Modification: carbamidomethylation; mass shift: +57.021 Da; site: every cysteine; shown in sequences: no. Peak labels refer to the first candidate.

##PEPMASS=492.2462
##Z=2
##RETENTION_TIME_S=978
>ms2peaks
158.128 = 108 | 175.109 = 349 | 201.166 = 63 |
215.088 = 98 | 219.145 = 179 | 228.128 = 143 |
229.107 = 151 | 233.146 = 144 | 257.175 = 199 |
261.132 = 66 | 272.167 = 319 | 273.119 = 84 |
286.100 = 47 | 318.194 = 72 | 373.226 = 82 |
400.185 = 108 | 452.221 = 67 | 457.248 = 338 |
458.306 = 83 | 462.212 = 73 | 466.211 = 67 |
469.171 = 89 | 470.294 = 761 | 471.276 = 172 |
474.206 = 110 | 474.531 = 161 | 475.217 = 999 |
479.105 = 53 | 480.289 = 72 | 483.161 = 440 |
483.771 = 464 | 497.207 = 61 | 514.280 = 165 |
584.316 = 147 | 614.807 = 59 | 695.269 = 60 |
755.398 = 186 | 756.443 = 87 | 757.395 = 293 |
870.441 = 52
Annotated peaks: {"470.294": "y4", "272.167": "y2", "755.398": "y7", "584.316": "y5", "400.185": "b4", "373.226": "y3", "497.207": "b5-NH3", "870.441": "y8"}
What it could be: {"LDGNNPTPR": 0.90}
Precursor error: -5.4 ppm
Explained intensity: 24%
Cleavages seen: 6 of 8
Species: Prymnesium parvum
Order taken from the database: G3-N4, P8-R9

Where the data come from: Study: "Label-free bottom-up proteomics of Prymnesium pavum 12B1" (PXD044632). Source species: Prymnesium parvum. Sample conditions: strain: 12B1; material: lyophilized cell pellet; extract: tryptic peptides (urea/SDS lysate). The protein sample was treated with trypsin for digestion. Which instrument and fragmentation? Orbitrap Fusion and CID.